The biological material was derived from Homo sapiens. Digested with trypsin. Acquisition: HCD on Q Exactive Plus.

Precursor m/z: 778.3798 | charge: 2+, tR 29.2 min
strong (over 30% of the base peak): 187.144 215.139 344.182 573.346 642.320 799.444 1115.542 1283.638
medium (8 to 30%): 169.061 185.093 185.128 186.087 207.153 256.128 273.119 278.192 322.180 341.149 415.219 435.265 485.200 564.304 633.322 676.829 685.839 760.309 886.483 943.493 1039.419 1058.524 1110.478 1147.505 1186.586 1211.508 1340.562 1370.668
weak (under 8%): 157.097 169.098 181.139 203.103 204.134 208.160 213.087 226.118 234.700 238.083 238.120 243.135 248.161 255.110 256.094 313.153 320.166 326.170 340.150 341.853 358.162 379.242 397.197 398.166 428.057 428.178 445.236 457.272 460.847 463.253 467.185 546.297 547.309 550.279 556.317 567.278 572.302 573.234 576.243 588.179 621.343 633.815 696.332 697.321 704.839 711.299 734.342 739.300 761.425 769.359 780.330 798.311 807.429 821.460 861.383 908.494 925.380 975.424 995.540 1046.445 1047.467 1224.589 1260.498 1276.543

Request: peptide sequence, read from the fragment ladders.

In neutral form, the 2+ precursor at m/z 778.3798 has a mass of 1554.745 Da.

y ladder as read from the C-terminus, with water plus a proton (19.018) as the base:
y1 181.139: +162.121 = R(+6.02)
y2 278.192: +97.053 = P
y3 379.242: +101.050 = T
y5 573.346: +194.104 = tentatively P + P
y7 799.444: +226.098 = a gap that could be E + P
y8 886.483: +87.039 = S
y9 943.493: +57.010 = G
y10 1058.524: +115.031 = D
y11 1115.542: +57.018 = G
y12 1186.586: +71.044 = A
y13 1283.638: +97.052 = P
y14 1370.668: +87.030 = S
Delta (MH+ - last y): 185.08 = a gap that could be A + N, or G + Q

For the b series, read from the N-terminus and start from a proton (1.007):
b2 186.087: +185.080 = a gap that could be A + N, or G + Q
b3 273.119: +87.032 = S

That gives [185.080]SPAGDGS[226.098][194.104]TPR[Label:13C(6)]; these steps do not settle the rest.

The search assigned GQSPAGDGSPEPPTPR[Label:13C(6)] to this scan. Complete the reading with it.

GQ accounts for the 185.080 gap (calc. 185.080).
PE accounts for the 226.098 gap (calc. 226.095).
PP accounts for the 194.104 gap (calc. 194.106).
Its calculated mass is 1554.737 Da, and the precursor gives 1554.745.

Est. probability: 0.99
Ion assignments:
y1 +R[Label:13C(6)] 181.139
y2 +P 278.192
y3 +T 379.242
y5 +PP 573.346
y7 +PE 799.444
y8 +S 886.483
y9 +G 943.493
y10 +D 1058.524
y11 +G 1115.542
y12 +A 1186.586
y13 +P 1283.638
y13 2+ 642.320
y14 +S 1370.668
y14 2+ 685.839
b2 +GQ 186.087
b3 +S 273.119
y5-NH3 556.317
y9-H2O 2+ 463.253
y13-H2O 2+ 633.322
y13-NH3 2+ 633.815
y14-H2O 2+ 676.829
b2-NH3 169.061
b3-H2O 255.110
b3-NH3 256.094
b9-H2O 739.300
SP-CO internal 157.097
PA internal 169.098
SP internal 185.093
PAG internal 226.118
SPA-H2O internal 238.120
SPA internal 256.128
QSP internal 313.153
PAGDG internal 398.166
PAGDGS internal 485.200